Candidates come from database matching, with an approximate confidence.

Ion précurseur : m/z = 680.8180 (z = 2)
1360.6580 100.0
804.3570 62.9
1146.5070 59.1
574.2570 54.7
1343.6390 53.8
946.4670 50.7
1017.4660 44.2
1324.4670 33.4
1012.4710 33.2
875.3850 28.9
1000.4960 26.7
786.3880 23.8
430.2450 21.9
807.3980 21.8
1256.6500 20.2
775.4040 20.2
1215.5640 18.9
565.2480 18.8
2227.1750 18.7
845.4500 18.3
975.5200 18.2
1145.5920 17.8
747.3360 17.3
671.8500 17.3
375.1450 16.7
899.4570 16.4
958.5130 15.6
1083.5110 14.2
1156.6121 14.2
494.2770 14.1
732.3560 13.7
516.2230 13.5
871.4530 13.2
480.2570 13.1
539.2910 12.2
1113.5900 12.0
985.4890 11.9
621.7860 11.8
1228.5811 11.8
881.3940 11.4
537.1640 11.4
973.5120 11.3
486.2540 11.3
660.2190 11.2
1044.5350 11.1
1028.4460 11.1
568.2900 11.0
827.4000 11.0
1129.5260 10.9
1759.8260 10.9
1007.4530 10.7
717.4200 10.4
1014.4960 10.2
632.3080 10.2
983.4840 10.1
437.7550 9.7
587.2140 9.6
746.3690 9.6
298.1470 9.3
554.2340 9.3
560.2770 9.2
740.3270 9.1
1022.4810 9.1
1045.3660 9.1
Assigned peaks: 430.2450 -> y3; 747.3360 -> y6; 804.3570 -> y7; 875.3850 -> y8; 1017.4660 -> y10; 1146.5070 -> y11; 486.2540 -> b5; 1028.4460 -> b11; 565.2480 -> y11-NH3++; 621.7860 -> y12-NH3++; 539.2910 -> b6-H2O
Peptide candidates:
* TIEAAAGSDDPWK: 0.90
Formula: C59H89N15O22; Monoisotopic mass: 1359.6307 Da; Mass error: -6.8 ppm; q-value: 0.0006

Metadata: Organism of origin: Phytophthora nicotianae. The sample: material: zoospore flagella membrane fraction; time: zoospore stage; medium: V8 liquid medium, then 2% water agar for 7 days, zoospores released in water; extract: membrane-enriched (Mem-PER), SDS-PAGE gel band in-gel tryptic digest. Proteins were subjected to digestion with trypsin. These spectra were measured on timsTOF Pro.